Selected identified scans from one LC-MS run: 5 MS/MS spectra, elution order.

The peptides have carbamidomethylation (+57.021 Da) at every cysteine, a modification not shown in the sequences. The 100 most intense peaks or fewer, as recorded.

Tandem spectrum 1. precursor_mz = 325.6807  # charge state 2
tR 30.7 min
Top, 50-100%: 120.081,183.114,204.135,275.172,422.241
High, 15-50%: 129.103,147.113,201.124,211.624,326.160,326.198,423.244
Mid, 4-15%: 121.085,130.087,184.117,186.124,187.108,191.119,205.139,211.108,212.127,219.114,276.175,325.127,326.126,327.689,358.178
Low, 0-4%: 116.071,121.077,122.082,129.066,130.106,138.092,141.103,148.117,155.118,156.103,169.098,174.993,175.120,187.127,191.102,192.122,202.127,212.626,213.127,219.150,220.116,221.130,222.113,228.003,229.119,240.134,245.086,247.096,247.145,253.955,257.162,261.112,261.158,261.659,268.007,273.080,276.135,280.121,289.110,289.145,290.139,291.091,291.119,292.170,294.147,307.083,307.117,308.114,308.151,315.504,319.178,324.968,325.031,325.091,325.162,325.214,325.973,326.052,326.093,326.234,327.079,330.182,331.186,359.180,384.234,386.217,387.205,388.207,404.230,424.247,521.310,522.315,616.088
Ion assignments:
120.081,Imm-F
275.172,y3
204.135,y2
422.241,y4
201.124,a2
211.624,y4 2+
129.103,y1-H2O
423.244,y4 iso1
147.113,y1
186.124,y2-H2O
358.178,b3-H2O
276.175,y3 iso1
211.108,b2-H2O
191.119,internal FA-CO
121.085,Imm-F iso1
219.114,internal FA
130.087,y1-NH3
205.139,y2 iso1
212.127,y4 2+ iso1
187.108,y2-NH3
359.180,b3-H2O iso1
229.119,b2
202.127,a2 iso1
521.310,y5
276.135,internal FAG
220.116,internal FA iso1
187.127,y2-H2O iso1
219.150,internal VF-CO
130.106,y1-H2O iso1
424.247,y4 iso2
261.158,y5 2+
257.162,y3-H2O
148.117,y1 iso1
404.230,y4-H2O
129.066,internal AG
192.122,internal FA-CO iso1
522.315,y5 iso1
247.145,internal VF
261.659,y5 2+ iso1
212.626,y4 2+ iso2
Suggested sequence: EVFAGK (confident, 99%)

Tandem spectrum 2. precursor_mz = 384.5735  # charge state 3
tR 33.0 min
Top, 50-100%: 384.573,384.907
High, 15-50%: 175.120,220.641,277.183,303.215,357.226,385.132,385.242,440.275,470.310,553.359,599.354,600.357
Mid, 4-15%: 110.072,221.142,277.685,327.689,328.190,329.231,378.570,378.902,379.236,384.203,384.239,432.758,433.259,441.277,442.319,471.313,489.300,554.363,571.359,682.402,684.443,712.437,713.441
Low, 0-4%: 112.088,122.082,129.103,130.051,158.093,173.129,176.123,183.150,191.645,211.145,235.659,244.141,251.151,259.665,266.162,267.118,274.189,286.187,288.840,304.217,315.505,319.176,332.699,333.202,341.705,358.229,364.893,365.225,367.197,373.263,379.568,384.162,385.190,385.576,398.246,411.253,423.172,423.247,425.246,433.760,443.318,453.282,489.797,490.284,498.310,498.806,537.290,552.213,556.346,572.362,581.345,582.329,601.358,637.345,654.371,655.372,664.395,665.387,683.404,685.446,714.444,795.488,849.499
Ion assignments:
384.573,precursor 3+
384.907,precursor 3+ iso1
599.354,b5
440.275,y3
470.310,b4
385.242,precursor 3+ iso2
220.641,y3 2+
357.226,b3
303.215,y2
277.183,y4 2+
175.120,y1
600.357,b5 iso1
553.359,y4
110.072,Imm-H
712.437,b6
378.570,precursor-H2O 3+
682.402,y5
378.902,precursor-H2O 3+ iso1
571.359,a5
441.277,y3 iso1
471.313,b4 iso1
379.236,precursor-H2O 3+ iso2
221.142,y3 2+ iso1
277.685,y4 2+ iso1
713.441,b6 iso1
554.363,y4 iso1
684.443,a6
329.231,a3
489.300,b8 2+
385.576,precursor 3+ iso3
358.229,b3 iso1
489.797,b8 2+ iso1
601.358,b5 iso2
251.151,internal LH
683.404,y5 iso1
304.217,y2 iso1
664.395,y5-H2O
332.699,y5-H2O 2+
582.329,b5-NH3
266.162,internal HK
572.362,a5 iso1
244.141,b2
235.659,b4 2+
498.310,y8 2+
423.247,y3-NH3
286.187,y2-NH3
685.446,a6 iso1
795.488,y6
333.202,y5-H2O 2+ iso1
581.345,b5-H2O
341.705,y5 2+
453.282,b4-NH3
158.093,y1-NH3
849.499,b7
379.568,precursor-H2O 3+ iso3
398.246,y6 2+
714.444,b6 iso2
112.088,Imm-R-NH3
176.123,y1 iso1
Suggested sequence: RSLLELHKR (confident, 99%)

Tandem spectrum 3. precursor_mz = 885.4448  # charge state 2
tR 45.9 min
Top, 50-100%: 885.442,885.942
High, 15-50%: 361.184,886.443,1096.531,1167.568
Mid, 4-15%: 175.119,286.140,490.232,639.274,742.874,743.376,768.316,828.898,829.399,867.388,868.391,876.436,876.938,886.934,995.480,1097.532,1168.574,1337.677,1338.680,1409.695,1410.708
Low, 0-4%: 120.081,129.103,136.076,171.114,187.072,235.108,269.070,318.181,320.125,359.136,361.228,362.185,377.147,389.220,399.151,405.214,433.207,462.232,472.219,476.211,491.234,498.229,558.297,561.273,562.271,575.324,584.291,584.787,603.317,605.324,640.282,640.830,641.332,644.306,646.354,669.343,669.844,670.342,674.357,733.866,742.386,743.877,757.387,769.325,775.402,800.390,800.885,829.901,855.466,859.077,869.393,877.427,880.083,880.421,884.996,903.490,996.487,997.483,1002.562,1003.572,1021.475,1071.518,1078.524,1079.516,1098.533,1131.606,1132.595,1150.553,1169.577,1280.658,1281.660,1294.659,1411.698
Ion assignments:
885.942,precursor 2+ iso1
885.442,precursor 2+
886.443,precursor 2+ iso2
361.184,y3
1167.568,y10
1096.531,y9
742.874,y13 2+
867.388,y7
743.376,y13 2+ iso1
1168.574,y10 iso1
995.480,y8
1097.532,y9 iso1
768.316,y6
1337.677,y12
286.140,b3
876.436,precursor-H2O 2+
490.232,b5
868.391,y7 iso1
876.938,precursor-H2O 2+ iso1
829.399,y15 2+ iso1
639.274,y5
828.898,y15 2+
1410.708,b13 iso1
1409.695,b13
175.119,y1
1338.680,y12 iso1
669.343,y12 2+
996.487,y8 iso1
405.214,a4
1280.658,y11
769.325,y6 iso1
603.317,b6
800.885,y14 2+ iso1
800.390,y14 2+
362.185,y3 iso1
377.147,internal GDFG
674.357,b7
743.877,y13 2+ iso2
575.324,a6
669.844,y12 2+ iso1
187.072,internal GE
1281.660,y11 iso1
1169.577,y10 iso2
318.181,internal FGL
1098.533,y9 iso2
476.211,y4
1131.606,b11
1002.562,b10
757.387,b8-H2O
869.393,y7 iso2
733.866,b14 2+
829.901,y15 2+ iso2
320.125,internal GDF
903.490,b9
775.402,b8
433.207,b4
640.830,y11 2+
646.354,a7
997.483,y8 iso2
1079.516,y9-NH3
1003.572,b10 iso1
171.114,b2
1294.659,b12
120.081,Imm-F
389.220,internal FGLA
136.076,Imm-Y
641.332,y11 2+ iso1
491.234,b5 iso1
1150.553,y10-NH3
584.291,y10 2+
472.219,b5-H2O
640.282,y5 iso1
1078.524,y9-H2O
670.342,y12 2+ iso2
Suggested sequence: IGDFGLATKVEYDGER (confident, 99%)

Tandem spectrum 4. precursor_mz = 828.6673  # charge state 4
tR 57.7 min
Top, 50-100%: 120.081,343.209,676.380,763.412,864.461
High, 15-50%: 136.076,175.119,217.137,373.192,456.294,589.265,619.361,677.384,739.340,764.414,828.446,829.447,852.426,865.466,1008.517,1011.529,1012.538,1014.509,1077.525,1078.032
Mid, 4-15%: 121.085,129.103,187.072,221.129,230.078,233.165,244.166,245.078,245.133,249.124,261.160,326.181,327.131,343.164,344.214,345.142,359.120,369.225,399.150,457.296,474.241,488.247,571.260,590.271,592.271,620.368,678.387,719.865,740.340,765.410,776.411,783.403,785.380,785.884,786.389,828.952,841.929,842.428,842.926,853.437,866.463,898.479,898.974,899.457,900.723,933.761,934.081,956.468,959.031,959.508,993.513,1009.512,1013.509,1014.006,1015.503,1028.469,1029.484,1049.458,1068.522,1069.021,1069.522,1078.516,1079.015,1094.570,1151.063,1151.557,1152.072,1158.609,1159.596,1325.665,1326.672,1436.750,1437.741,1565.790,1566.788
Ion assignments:
120.081,Imm-F
763.412,y7
343.209,y3
676.380,y6
864.461,y8
1011.529,y9
865.466,y8 iso1
677.384,y6 iso1
619.361,y5
589.265,b5
764.414,y7 iso1
456.294,y4
217.137,a2
1012.538,y9 iso1
373.192,b3
136.076,Imm-Y
175.119,y1
1078.032,b19 2+ iso1
1014.509,b9
1077.525,b19 2+
785.380,b14 2+
345.142,internal QTD
1158.609,y10
245.133,b2
344.214,y3 iso1
1151.557,b20 2+ iso1
326.181,y3-NH3
898.479,b16 2+
359.120,internal NDE
620.368,y5 iso1
842.428,b15 2+ iso1
571.260,b5-H2O
841.929,b15 2+
245.078,internal N[Deamidated]E
866.463,y8 iso2
785.884,b14 2+ iso1
590.271,b5 iso1
1069.522,b19-H2O 2+ iso2
1069.021,b19-H2O 2+ iso1
230.078,internal ND
121.085,Imm-F iso1
1068.522,b19-H2O 2+
327.131,internal QTD-H2O
457.296,y4 iso1
678.387,y6 iso2
221.129,internal FT-CO
1151.063,b20 2+
343.164,internal LND
786.389,b14 2+ iso2
993.513,y9-H2O
842.926,b15 2+ iso2
249.124,internal FT
474.241,b4
898.974,b16 2+ iso1
Suggested sequence: MLQTDPTARPTIN[Deamidated]ELLNDEFFTSGYIPAR (confident, 98%)

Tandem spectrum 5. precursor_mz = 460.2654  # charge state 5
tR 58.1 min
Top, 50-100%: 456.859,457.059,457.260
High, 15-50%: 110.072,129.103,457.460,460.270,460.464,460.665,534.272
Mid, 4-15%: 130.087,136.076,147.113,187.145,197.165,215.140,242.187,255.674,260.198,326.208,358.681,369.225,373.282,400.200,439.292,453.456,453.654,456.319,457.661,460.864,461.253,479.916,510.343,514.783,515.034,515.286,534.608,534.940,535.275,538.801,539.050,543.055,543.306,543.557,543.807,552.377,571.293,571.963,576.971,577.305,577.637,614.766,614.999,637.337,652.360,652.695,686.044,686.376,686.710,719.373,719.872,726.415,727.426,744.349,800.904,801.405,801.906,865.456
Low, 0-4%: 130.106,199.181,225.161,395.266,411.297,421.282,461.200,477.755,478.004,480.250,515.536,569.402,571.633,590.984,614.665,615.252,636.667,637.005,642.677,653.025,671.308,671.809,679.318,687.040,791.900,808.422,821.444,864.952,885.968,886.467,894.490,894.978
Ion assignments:
457.059,precursor-NH3 5+ iso1
457.260,precursor-NH3 5+ iso2
456.859,precursor-NH3 5+
129.103,y1-H2O
457.460,precursor-NH3 5+ iso3
110.072,Imm-H
534.272,y12 3+
534.608,y12 3+ iso1
726.415,y6
800.904,y12 2+
577.305,y13 3+ iso1
147.113,y1
187.145,y3 2+
136.076,Imm-Y
801.405,y12 2+ iso1
686.376,y16 3+ iso1
373.282,y3
439.292,b4-NH3
260.198,y2
130.087,y1-NH3
576.971,y13 3+
534.940,y12 3+ iso2
686.710,y16 3+ iso2
326.208,b3-NH3
719.373,y11 2+
801.906,y12 2+ iso2
255.674,y4 2+
652.360,y15 3+
686.044,y16 3+
577.637,y13 3+ iso2
456.319,b4
242.187,b2
479.916,y11 3+
535.275,y12 3+ iso3
510.343,y4
614.999,y14 3+ iso1
652.695,y15 3+ iso1
719.872,y11 2+ iso1
865.456,y13 2+ iso1
552.377,b5-NH3
864.952,y13 2+
885.968,b14-NH3 2+
225.161,b2-NH3
653.025,y15 3+ iso2
791.900,y12-H2O 2+
614.665,y14 3+
886.467,b14-NH3 2+ iso1
821.444,b13-NH3 2+
480.250,y11 3+ iso1
130.106,y1-H2O iso1
687.040,y16 3+ iso3
569.402,b5
894.490,b14 2+
Suggested sequence: KITLLKYFRNYMSEHLLK (confident, 99%)

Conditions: Sample origin: Homo sapiens. Protease used: trypsin. How were the ions fragmented? By HCD.